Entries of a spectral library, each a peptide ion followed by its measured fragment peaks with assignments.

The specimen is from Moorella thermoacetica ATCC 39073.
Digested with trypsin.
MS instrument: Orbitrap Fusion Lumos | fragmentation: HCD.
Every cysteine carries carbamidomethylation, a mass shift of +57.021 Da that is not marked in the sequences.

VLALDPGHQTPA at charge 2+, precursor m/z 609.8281
1) 136.076[170]
2) 157.134[141]
3) 165.055[67]
4) 173.092[107]
5) 182.081[843]
6) 185.129[136]
7) 185.165[914] = a2
8) 187.108[622] = y2
9) 199.181[999]
10) 201.087[219]
11) 213.160[777] = b2
12) 227.176[819]
13) 243.134[159]
14) 253.118[129]
15) 284.197[442] = b3
16) 292.141[115] = int(PGH)
17) 300.155[108] = int(ALD)
18) 314.171[151]
19) 356.218[396]
20) 357.221[571]
21) 364.150[139]
22) 365.154[193]
23) 383.164[100]
24) 420.199[259] = int(PGHQ)
25) 427.255[73]
26) 428.259[150]
27) 503.237[323]
28) 521.247[427] = int(PGHQT)
29) 553.272[71] = y5
30) 591.290[85]
31) 636.275[130]
32) 689.337[185] = y7-H2O
33) 707.348[781] = y7
34) 719.348[130]
35) 749.360[87]
36) 820.394[210]
37) 822.374[137] = y8
38) 935.462[80] = y9
39) 1006.495[225] = y10
40) 1032.546[80] = b10
Probability: 0.99

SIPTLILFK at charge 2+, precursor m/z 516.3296
1) 120.081[180] = imm F
2) 129.103[129] = y1-H2O
3) 130.087[93] = y1-NH3
4) 136.076[117]
5) 143.118[71]
6) 147.113[168] = y1
7) 158.093[91]
8) 171.113[119] = int(PT-CO)
9) 173.129[887] = a2
10) 175.119[195]
11) 178.253[120]
12) 185.165[107]
13) 186.087[105]
14) 193.097[159]
15) 199.108[153] = int(PT)
16) 201.124[129] = b2
17) 227.103[89]
18) 271.177[60]
19) 294.181[260] = y2
20) 312.193[94] = int(IPT)
21) 346.183[133]
22) 397.284[59]
23) 401.216[359]
24) 407.267[169] = y3
25) 416.271[999] = y7++
26) 425.277[175] = int(IPTL)
27) 461.211[214]
28) 520.350[124] = y4
29) 538.361[135] = int(PTLIL)
30) 538.755[92]
31) 574.296[241]
32) 574.747[191]
33) 583.259[86]
34) 605.294[83]
35) 633.434[269] = y5
36) 685.430[73] = int(PTLILF)
37) 701.338[68]
38) 734.481[382] = y6
39) 744.464[69]
40) 831.535[733] = y7
Probability: 0.99